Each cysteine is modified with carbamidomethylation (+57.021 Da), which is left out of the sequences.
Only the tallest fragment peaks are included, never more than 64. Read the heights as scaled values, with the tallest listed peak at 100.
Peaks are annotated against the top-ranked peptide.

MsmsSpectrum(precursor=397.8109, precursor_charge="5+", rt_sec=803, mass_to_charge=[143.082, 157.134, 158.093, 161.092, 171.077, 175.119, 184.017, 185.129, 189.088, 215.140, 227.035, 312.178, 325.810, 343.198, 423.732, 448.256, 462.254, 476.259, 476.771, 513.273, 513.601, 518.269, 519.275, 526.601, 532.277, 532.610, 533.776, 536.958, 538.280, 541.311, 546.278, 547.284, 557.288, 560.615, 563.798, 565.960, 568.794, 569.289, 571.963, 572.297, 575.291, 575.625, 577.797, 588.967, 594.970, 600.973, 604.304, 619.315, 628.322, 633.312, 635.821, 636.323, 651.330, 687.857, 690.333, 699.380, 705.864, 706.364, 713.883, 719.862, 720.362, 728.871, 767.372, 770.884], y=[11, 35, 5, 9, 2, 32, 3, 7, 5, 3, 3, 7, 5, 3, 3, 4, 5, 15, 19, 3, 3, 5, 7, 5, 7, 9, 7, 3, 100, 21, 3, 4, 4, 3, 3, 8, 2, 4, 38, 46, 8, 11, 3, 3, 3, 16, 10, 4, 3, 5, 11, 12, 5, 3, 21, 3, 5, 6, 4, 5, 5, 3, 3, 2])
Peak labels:
mz,ion
175.119,y1
312.178,y2
546.278,y4
633.312,y5
690.333,y6
423.732,y7^2
533.776,y9^2
635.821,y11^2
713.883,y12^2
476.259,y12^3
519.275,y13^3
538.280,y14^3
571.963,y15^3
600.973,y16^3
185.129,b2
604.304,b17^3
158.093,y1-NH3
157.134,a2
161.092,internal-ST-CO
171.077,internal-ST-H2O
189.088,internal-ST
343.198,internal-GEK(me2)
572.297,y15^3 M+1
636.323,y11^2 M+1
What it could be:
  ALSTGEK(me2)GFGYK(me2)GSSFHR: 90%
Mods: dimethylation on K7 and dimethylation on K12; Formula: C90H137N25O26; Calculated mass: 1984.0167 Da; Precursor mass error: +0.7 ppm; Cleavages seen: 13 of 17; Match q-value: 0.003; Order taken from the database: A1-L2, G8-F9, G10-Y11, S15-F16

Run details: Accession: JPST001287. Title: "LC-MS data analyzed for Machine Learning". Sampled organism(s): Mus musculus. Method study using machine learning to classify true peptide chromatographic peaks versus noise in LC-MS/MS data. Tryptic digests of a single mouse liver were analysed unlabelled for algorithm training and evaluation, and as a 1:1 mixture of light and heavy dimethyl-labelled peptides for a quantitative test. Conditions of this sample: strain: C57BL/6; material: liver; health: healthy adult male; extract: tryptic and Lys-C peptides; mix: light and heavy dimethyl-labelled liver digest 1:1. The proteins were cleaved with trypsin. Acquired on Q Exactive.